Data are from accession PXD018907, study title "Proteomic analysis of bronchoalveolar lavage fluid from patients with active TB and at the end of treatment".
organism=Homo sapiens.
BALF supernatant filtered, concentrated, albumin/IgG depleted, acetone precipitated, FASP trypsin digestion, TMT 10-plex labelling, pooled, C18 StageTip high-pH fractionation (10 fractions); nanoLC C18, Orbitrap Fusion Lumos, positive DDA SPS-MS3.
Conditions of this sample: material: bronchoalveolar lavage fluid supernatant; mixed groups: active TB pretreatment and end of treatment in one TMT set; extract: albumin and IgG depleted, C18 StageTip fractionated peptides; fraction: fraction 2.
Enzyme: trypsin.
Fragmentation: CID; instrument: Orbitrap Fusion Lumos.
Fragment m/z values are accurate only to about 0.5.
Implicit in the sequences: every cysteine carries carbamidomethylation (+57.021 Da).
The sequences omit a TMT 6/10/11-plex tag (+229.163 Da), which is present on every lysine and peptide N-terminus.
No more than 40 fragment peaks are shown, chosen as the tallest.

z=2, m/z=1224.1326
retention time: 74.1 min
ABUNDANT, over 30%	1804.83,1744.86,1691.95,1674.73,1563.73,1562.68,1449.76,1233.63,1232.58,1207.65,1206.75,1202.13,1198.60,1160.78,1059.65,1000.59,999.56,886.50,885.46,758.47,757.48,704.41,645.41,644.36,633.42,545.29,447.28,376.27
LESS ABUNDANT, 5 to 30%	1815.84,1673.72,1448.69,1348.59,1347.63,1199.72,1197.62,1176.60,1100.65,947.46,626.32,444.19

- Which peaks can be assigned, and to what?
  376.27 y1 +K | 447.28 y2 +A | 633.42 y3 +W | 704.41 y4 +A | 947.46 y6 +NE | 1232.58 y9 +GNN | 1347.63 y10 +D | 1448.69 y11 +T | 1562.68 y12 +N | 444.19 b2 +DV | 545.29 b3 +T | 644.36 b4 +V | 757.48 b5 +L | 885.46 b6 +Q | 999.56 b7 +N | 1100.65 b8 +T | 1673.72 y13-NH3 | 626.32 b4-H2O | 1197.62 b9-H2O | 1198.60 b9-NH3 | 645.41 b4 isotope | 758.47 b5 isotope | 886.50 b6 isotope | 1199.72 b9-NH3 isotope

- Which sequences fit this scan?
  #1 DVTVLQNTDGNNNEAWAK | confident

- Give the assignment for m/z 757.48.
  m/z 757.48 corresponds to b5, i.e. the first 5 residues (DVTVL), charge 1+.

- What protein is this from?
  Lactotransferrin (LTF, P02788), residues 566 to 583.

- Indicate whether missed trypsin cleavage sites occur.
  Missed cleavages: none.